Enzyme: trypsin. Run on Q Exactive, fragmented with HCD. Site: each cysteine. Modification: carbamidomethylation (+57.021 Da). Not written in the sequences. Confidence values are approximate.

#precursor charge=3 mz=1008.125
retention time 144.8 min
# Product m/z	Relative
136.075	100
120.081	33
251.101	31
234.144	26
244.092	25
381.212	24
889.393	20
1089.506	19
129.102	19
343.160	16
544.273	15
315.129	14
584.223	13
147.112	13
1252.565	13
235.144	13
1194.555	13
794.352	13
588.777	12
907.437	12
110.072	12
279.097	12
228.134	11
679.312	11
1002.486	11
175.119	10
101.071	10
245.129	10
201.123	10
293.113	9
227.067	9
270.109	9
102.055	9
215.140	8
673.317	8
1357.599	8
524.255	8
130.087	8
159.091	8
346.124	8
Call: TANCHPILGTEYVQDAYSLTDEYFSK, probability 0.99
Mods: only the fixed ones
Chemical formula: C134H196N32O46S
Calculated monoisotopic mass: 3021.3702 Da
Bonds covered: 14 of 25
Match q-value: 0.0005
Measured neutral mass: 3021.353 Da
Residues the ladder does not order: T1-H5, P6-I7, G9-E11, V13-A16, T20-D21
Matched peaks:
147.112  y(1)
234.144  y(2)
381.212  y(3)
544.273  y(4)
673.317  y(5)
889.393  y(7)
1002.486  y(8)
1089.506  y(9)
1252.565  y(10)
584.223  b(5)
794.352  b(7)
907.437  b(8)
1194.555  b(11)
1357.599  b(12)
679.312  b(12)²⁺
129.102  y(1)-H2O
130.087  y(1)-NH3
270.109  b(3)-NH3
524.255  b(10)-H2O²⁺
588.777  b(11)-H2O²⁺
201.123  internal-SL
215.140  internal-LT
228.134  internal-VQ
244.092  internal-QD
251.101  internal-YS
293.113  internal-EY
315.129  internal-QDA
343.160  internal-VQD
346.124  internal-TDE
101.071  imm Q
102.055  imm E
110.072  imm H
120.081  imm F
136.075  imm Y